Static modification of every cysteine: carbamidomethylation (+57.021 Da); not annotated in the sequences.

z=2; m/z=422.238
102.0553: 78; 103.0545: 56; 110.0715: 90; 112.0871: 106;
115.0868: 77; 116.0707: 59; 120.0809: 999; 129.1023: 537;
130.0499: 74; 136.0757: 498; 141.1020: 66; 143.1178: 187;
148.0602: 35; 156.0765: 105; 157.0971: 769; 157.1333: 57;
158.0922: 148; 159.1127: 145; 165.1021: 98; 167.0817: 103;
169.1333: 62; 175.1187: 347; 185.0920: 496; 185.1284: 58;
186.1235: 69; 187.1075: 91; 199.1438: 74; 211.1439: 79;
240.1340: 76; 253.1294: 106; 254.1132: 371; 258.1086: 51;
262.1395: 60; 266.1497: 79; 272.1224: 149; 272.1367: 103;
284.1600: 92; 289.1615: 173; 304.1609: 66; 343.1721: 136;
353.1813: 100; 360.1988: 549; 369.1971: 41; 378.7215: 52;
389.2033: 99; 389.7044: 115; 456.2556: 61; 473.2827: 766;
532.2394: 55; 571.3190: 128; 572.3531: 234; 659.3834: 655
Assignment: SPSVIAGGR
Confidence: near certain
Mods: none | Theoretical neutral mass: 842.4610 Da | Cleavages seen: 7 of 8 | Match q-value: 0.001 | Residues the ladder does not order: none
Fragment ions:
m/z 112.0871: immonium R-NH3
m/z 157.0971: a2
m/z 157.1333: internal-IA-CO
m/z 158.0922: y1-NH3
m/z 159.1127: internal-SV-CO
m/z 167.0817: b2-H2O
m/z 175.1187: y1
m/z 185.0920: b2
m/z 185.1284: internal-IA
m/z 187.1075: internal-SV
m/z 254.1132: b3-H2O
m/z 266.1497: internal-PSV-H2O
m/z 272.1224: b3
m/z 272.1367: y3-NH3
m/z 284.1600: internal-PSV
m/z 289.1615: y3
m/z 343.1721: y4-NH3
m/z 353.1813: b4-H2O
m/z 360.1988: y4
m/z 378.7215: y8++
m/z 456.2556: y5-NH3
m/z 473.2827: y5
m/z 572.3531: y6
m/z 659.3834: y7

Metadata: The sample comes from Synechococcus elongatus PCC 7942 = FACHB-805. Sample details: strain: PCC 7942; material: isolated thylakoid membranes; genotype: wild type; medium: BG11; treatment: growth light (40 µmol photons m-2 s-1); time: 14 days. Proteolysis: trypsin. The instrument in this experiment was Q Exactive.